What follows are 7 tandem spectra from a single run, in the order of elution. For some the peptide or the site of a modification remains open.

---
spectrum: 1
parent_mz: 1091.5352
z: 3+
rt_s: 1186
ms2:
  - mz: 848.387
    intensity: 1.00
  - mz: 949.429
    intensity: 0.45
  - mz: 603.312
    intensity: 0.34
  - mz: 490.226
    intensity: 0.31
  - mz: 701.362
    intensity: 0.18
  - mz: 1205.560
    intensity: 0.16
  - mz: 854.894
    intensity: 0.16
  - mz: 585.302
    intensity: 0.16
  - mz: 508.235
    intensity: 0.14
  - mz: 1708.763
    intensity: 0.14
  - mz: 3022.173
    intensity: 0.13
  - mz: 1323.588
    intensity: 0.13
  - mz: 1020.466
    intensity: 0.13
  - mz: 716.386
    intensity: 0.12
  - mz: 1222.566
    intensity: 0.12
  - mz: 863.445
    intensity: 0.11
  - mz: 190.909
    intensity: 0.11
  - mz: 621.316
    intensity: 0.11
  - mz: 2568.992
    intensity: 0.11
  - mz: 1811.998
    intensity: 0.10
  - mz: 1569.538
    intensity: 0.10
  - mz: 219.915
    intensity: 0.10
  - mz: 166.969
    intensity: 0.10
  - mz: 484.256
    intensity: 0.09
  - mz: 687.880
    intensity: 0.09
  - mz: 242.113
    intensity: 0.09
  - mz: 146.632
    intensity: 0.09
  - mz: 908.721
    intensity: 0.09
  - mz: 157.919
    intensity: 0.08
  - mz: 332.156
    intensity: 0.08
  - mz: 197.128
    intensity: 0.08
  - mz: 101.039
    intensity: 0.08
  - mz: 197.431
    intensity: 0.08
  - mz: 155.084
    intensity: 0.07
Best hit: SATFTIIEPSFGIQAPSSNTTTATPVEDSSSK via the M+1 peak
Confidence: probable
Also possible: none
Matched peaks: 242.113: b3-H2O | 332.156: internal PSF | 490.226: b5-H2O | 508.235: b5 | 603.312: b6-H2O | 621.316: b6 | 716.386: b7-H2O | 848.387: y8 | 854.894: y17++ | 863.445: b8 | 949.429: y9 | 1020.466: y10 | 1205.560: y12-NH3 | 1222.566: y12 | 1323.588: y13 | 1708.763: y17

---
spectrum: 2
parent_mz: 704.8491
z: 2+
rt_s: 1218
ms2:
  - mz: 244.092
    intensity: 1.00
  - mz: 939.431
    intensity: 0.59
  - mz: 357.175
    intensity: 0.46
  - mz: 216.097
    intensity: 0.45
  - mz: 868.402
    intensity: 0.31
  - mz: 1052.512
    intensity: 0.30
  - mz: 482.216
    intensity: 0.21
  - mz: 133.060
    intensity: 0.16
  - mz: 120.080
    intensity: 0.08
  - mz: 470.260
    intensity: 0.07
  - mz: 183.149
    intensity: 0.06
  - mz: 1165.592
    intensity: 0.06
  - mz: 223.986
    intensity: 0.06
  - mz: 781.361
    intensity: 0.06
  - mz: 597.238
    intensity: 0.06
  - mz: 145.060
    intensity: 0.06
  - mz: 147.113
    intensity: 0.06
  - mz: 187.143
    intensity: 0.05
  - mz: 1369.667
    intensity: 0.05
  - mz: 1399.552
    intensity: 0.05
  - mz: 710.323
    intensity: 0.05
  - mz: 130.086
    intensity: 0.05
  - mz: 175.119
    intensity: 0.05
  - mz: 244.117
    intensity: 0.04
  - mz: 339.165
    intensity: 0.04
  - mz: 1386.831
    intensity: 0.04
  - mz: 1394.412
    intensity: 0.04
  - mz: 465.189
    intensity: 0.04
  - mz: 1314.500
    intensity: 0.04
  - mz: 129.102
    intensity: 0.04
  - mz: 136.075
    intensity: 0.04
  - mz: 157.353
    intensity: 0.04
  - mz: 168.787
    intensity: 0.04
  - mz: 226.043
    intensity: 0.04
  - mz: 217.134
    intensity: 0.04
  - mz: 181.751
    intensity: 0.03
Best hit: [Carbamidomethyl]-DALIASALDFC[Carbamidomethyl]R
Confidence: possible
Also possible: D[Carbamidomethyl]ALIASALDFC[Carbamidomethyl]R (unlikely)
The doubt is over which residue is modified.
Matched peaks (first sequence): 120.080: immonium F | 145.060: a1 | 175.119: y1 | 216.097: a2 | 244.092: b2 | 339.165: b3-H2O | 357.175: b3 | 465.189: y3-NH3 | 470.260: b4 | 482.216: y3 | 597.238: y4 | 710.323: y5 | 781.361: y6 | 868.402: y7 | 939.431: y8 | 1052.512: y9 | 1165.592: y10

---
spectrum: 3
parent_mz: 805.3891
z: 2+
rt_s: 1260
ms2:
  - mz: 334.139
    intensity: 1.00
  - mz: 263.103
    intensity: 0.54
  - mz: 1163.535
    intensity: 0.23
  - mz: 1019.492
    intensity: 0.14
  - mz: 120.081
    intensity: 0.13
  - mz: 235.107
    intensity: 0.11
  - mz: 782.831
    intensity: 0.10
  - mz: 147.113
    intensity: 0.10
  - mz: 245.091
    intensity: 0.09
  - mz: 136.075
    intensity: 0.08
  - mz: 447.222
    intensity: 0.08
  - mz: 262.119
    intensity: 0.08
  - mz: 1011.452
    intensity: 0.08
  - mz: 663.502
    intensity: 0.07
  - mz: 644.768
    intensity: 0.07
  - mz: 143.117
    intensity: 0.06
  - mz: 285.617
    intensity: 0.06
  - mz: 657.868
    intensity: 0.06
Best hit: [Formyl]-SFAIGSPEGFELAEK
Confidence: unlikely
Also possible: S[Formyl]FAIGSPEGFELAEK (unlikely)
The doubt is over which residue is modified.
Matched peaks (first sequence): 120.081: immonium F | 147.113: y1 | 235.107: a2 | 245.091: b2-H2O | 263.103: b2 | 334.139: b3 | 447.222: b4 | 1019.492: y9

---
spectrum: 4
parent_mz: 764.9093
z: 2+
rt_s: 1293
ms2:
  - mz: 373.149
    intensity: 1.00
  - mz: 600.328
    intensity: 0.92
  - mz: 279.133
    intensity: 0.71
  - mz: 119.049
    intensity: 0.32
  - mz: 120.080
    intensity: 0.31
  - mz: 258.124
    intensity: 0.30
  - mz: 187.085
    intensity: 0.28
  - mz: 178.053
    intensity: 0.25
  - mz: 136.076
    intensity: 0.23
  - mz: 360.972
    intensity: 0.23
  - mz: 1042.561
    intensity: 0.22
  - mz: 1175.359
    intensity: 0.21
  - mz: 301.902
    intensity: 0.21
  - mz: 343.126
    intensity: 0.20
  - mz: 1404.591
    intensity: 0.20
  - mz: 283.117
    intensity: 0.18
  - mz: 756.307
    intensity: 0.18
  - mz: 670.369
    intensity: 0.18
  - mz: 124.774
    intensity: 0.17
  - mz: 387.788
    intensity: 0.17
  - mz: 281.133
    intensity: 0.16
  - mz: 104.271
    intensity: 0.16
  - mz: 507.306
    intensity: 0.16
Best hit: AWDILSELPLNEK via the M+1 peak
Confidence: likely
Also possible: none
Matched peaks: 258.124: b2 | 373.149: b3 | 600.328: y5 | 1042.561: y9

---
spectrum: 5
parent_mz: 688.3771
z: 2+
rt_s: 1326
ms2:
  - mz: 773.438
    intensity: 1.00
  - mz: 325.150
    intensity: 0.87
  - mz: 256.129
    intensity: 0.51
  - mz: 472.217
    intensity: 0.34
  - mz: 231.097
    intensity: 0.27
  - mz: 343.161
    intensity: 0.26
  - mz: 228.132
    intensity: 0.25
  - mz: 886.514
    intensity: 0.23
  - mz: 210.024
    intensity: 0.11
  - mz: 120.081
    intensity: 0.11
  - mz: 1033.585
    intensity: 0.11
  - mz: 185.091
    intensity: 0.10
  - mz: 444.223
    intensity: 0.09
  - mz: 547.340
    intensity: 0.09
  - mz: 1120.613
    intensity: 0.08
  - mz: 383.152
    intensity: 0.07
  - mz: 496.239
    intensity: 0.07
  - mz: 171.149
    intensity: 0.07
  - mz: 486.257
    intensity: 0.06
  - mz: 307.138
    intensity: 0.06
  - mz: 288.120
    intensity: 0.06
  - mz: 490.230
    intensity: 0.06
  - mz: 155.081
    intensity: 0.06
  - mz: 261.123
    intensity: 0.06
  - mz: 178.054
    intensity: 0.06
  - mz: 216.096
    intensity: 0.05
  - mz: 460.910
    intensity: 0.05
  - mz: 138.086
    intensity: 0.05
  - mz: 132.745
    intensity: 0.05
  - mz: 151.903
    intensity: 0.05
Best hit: [Formyl]-VGASFLPESSLLK
Confidence: probable
Also possible: none
Matched peaks: 120.081: immonium F | 185.091: b2 | 216.096: internal GAS | 228.132: a3 | 256.129: b3 | 325.150: b4-H2O | 343.161: b4 | 472.217: b5-H2O | 490.230: b5 | 547.340: y5 | 773.438: y7 | 886.514: y8 | 1033.585: y9 | 1120.613: y10

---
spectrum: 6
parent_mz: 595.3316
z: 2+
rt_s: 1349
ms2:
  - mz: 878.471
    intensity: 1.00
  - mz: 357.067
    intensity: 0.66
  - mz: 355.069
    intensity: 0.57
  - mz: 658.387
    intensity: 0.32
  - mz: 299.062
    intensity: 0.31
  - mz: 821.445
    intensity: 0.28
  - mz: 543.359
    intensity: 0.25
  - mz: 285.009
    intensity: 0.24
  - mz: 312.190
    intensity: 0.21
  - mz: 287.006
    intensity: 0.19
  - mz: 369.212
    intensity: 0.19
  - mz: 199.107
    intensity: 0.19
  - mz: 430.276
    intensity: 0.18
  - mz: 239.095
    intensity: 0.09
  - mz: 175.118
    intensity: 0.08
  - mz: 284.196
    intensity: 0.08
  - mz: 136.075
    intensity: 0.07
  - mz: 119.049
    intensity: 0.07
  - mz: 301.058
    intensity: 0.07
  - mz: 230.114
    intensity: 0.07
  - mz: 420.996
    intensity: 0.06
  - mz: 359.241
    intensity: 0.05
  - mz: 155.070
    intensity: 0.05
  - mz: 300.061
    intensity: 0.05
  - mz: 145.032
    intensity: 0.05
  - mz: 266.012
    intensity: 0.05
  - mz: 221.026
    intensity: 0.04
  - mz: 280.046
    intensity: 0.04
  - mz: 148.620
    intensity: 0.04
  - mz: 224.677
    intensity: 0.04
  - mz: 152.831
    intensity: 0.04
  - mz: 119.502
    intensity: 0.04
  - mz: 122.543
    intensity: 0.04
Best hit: [Formyl]-VALGYDLAALR
Confidence: probable
Also possible: none
Matched peaks: 136.075: immonium Y | 175.118: y1 | 199.107: b2 | 284.196: a3 | 312.190: b3 | 359.241: y3 | 369.212: b4 | 430.276: y4 | 543.359: y5 | 658.387: y6 | 821.445: y7 | 878.471: y8

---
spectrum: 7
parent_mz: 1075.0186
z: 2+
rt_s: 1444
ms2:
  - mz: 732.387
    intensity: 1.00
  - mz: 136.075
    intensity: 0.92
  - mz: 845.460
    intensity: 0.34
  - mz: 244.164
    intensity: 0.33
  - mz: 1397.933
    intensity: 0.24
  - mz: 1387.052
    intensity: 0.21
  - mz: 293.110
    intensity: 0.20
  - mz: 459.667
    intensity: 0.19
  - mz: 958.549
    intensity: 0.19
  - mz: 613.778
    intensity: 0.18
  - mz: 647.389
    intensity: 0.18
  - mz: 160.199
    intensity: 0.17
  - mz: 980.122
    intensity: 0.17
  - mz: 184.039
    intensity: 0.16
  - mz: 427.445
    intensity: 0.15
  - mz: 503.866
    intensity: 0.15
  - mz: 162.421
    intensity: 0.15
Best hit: EYYQDSAFWILPIDYPK via the M+1 peak
Confidence: probable
Also possible: none
Matched peaks: 136.075: immonium Y | 244.164: y2 | 293.110: b2 | 732.387: y6 | 845.460: y7 | 958.549: y8

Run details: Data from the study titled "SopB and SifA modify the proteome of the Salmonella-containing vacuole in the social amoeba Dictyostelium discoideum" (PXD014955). Organisms in this study: Dictyostelium discoideum and Salmonella enterica subsp. enterica serovar Typhimurium str. 14028S. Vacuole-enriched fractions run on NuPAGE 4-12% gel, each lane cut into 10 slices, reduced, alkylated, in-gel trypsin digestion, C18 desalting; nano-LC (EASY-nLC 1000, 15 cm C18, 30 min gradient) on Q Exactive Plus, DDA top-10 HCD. Protein cleavage by trypsin. The data were collected using HCD fragmentation.